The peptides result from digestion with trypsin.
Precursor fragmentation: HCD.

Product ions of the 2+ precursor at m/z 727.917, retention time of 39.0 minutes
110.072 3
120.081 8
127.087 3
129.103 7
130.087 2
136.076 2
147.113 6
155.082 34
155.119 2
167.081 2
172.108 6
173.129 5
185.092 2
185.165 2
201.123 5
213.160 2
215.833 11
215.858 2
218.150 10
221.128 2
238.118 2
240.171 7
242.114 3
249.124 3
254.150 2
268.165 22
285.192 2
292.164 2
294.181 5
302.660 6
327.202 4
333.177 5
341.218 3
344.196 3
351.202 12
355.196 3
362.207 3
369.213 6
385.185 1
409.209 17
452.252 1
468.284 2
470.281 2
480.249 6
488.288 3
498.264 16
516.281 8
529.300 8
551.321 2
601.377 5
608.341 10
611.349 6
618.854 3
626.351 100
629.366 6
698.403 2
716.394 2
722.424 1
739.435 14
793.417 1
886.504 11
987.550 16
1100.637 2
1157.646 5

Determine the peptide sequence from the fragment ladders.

Neutral mass 1453.819 Da (precursor m/z 727.917, 2+).

Series: y; read from: C-terminus; start: water plus a proton (19.018):
y1 147.113: +128.095 = K
y2 218.150: +71.037 = A
y3 333.177: +115.027 = D
y5 529.300: +196.123 = a mass that would fit P + V
y6 626.351: +97.051 = P
y7 739.435: +113.084 = L/I
y8 886.504: +147.069 = F
y9 987.550: +101.046 = T
y10 1100.637: +113.087 = L/I
y11 1157.646: +57.009 = G
The last y ion falls 297.18 short of MH+, which corresponds to an open gap

The b series goes from the N-terminus, and its starting value is a proton (1.007):
b2 201.123: +200.116 = a mass that would fit L/I + S, or T + V
b4 355.196: +154.073 = a mass that would fit G + P
b5 468.284: +113.088 = L/I
b7 716.394: +248.110 = a mass that would fit F + T

Joining the ladders at b 201.123 and y 1157.646: 97.07 = P

So far the sequence reads [200.116 Da]PGLTFLP[196.123 Da]DAK, with masses in place of the unread parts. L is written for L/I.

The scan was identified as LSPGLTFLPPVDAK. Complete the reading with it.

- LS: calculated 200.116, observed 200.116
- PV: calculated 196.121, observed 196.123
Total: 1453.818 Da calculated, 1453.819 Da from the precursor.

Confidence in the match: very strong, 99%
What each peak is:
120.081: Imm-F
127.087: int(PG-28)
129.103: y1-18
130.087: y1-17
147.113: y1
155.082: int(PG)
167.081: int(SP-18)
173.129: a2
185.092: int(SP)
201.123: b2
218.150: y2
221.128: int(TF-28)
242.114: int(SPG)
249.124: int(TF)
268.165: int(PGL)
294.181: int(PPV)
327.202: a4
333.177: y3
344.196: int(LTF-18)
355.196: b4
362.207: int(LTF)
369.213: int(PGLT)
409.209: int(PPVD)
468.284: b5
480.249: int(PPVDA)
516.281: int(PGLTF)
529.300: y5
551.321: b6-18
608.341: y6-18
618.854: y12-18^2+
626.351: y6
629.366: int(PGLTFL)
716.394: b7
739.435: y7
886.504: y8
987.550: y9
1100.637: y10
1157.646: y11